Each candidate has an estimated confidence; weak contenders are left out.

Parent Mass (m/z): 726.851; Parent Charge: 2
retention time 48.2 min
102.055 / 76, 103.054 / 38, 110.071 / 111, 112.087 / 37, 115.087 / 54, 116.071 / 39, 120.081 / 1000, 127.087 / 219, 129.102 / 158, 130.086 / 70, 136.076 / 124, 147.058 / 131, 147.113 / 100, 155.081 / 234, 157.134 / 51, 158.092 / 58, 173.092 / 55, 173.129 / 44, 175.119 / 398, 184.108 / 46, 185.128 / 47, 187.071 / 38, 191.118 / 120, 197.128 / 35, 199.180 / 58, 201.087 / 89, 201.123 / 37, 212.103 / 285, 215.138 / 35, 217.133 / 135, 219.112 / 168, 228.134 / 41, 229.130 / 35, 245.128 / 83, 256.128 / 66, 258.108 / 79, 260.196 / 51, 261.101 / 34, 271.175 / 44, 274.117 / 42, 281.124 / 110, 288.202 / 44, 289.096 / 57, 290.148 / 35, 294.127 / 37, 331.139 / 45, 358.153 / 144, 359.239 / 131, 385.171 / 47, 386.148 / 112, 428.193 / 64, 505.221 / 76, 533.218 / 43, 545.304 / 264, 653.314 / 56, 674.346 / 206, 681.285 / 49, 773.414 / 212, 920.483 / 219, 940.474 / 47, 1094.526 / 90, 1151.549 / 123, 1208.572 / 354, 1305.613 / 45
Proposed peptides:
#1 FPGGC[Propionamide]FVEGEALR (90%)
Modifications: propionamide on C5
Calculated mass: 1451.6867 Da
Cleavages seen: 11 of 12
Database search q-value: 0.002
Precursor neutral mass: 1451.687 Da
Stretches of unproven order: G9-E10
Interpreted peaks:
102.055 / 76 <immonium E>, 103.054 / 38 <?>, 110.071 / 111 <?>, 112.087 / 37 <immonium R-NH3>, 115.087 / 54 <?>, 116.071 / 39 <?>, 120.081 / 1000 <immonium F>, 127.087 / 219 <int. PG-CO>, 129.102 / 158 <?>, 130.086 / 70 <?>, 136.076 / 124 <?>, 147.058 / 131 <?>, 147.113 / 100 <?>, 155.081 / 234 <int. PG>, 157.134 / 51 <int. AL-CO>, 158.092 / 58 <y1-NH3>, 173.092 / 55 <int. EA-CO>, 173.129 / 44 <?>, 175.119 / 398 <y1>, 184.108 / 46 <?>, 185.128 / 47 <int. AL>, 187.071 / 38 <int. EG>, 191.118 / 120 <?>, 197.128 / 35 <?>, 199.180 / 58 <?>, 201.087 / 89 <int. EA>, 201.123 / 37 <?>, 212.103 / 285 <int. PGG>, 215.138 / 35 <?>, 217.133 / 135 <a2>, 219.112 / 168 <?>, 228.134 / 41 <?>, 229.130 / 35 <?>, 245.128 / 83 <b2>, 256.128 / 66 <?>, 258.108 / 79 <int. GEA>, 260.196 / 51 <?>, 261.101 / 34 <?>, 271.175 / 44 <y2-NH3>, 274.117 / 42 <?>, 281.124 / 110 <?>, 288.202 / 44 <y2>, 289.096 / 57 <int. GGC[Propionamide]>, 290.148 / 35 <?>, 294.127 / 37 <?>, 331.139 / 45 <?>, 358.153 / 144 <?>, 359.239 / 131 <y3>, 385.171 / 47 <?>, 386.148 / 112 <int. PGGC[Propionamide]>, 428.193 / 64 <?>, 505.221 / 76 <a5>, 533.218 / 43 <b5>, 545.304 / 264 <y5>, 653.314 / 56 <y12++>, 674.346 / 206 <y6>, 681.285 / 49 <?>, 773.414 / 212 <y7>, 920.483 / 219 <y8>, 940.474 / 47 <?>, 1094.526 / 90 <y9>, 1151.549 / 123 <y10>, 1208.572 / 354 <y11>, 1305.613 / 45 <y12>

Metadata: For digestion, trypsin was used. Note that fragmentation was by HCD.